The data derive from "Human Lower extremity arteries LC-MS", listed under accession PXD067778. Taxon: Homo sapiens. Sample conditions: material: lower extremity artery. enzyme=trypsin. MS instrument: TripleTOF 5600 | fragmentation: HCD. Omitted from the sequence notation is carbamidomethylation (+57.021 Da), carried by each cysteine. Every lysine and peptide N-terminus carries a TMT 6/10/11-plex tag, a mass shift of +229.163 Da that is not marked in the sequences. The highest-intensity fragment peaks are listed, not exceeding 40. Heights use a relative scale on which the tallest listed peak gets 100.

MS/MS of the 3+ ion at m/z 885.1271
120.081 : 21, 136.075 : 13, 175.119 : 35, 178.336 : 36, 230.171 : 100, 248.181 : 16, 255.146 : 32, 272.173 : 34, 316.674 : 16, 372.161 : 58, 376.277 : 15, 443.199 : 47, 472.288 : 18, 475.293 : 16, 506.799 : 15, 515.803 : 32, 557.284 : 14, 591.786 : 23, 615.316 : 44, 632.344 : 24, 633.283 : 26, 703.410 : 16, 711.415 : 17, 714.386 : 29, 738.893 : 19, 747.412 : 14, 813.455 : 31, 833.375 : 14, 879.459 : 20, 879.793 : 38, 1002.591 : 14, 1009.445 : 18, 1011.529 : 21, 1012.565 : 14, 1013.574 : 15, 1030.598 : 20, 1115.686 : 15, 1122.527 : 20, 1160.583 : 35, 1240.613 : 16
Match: MRDVVLSIVNDLTIAESNCPR plus a sodium ion in place of a proton (+21.982 Da), site not determined
Reliability: low, 40%
Neutral mass: 2652.359 Da
Assignments:
y1	175.119
intact tag	230.171
y2-NH3	255.146
y2	272.173
b3++	316.674
b6++	472.288
b7-H2O++	506.799
b7++	515.803
b3-NH3	615.316
b3	632.344
y5	633.283
b4-NH3	714.386
b11-NH3++	738.893
b11++	747.412
b5-NH3	813.455
parent-NH3+++	879.459
parent-NH3+++ iso1	879.793
y18++	1011.529
b7-NH3	1013.574
b7	1030.598
y10	1160.583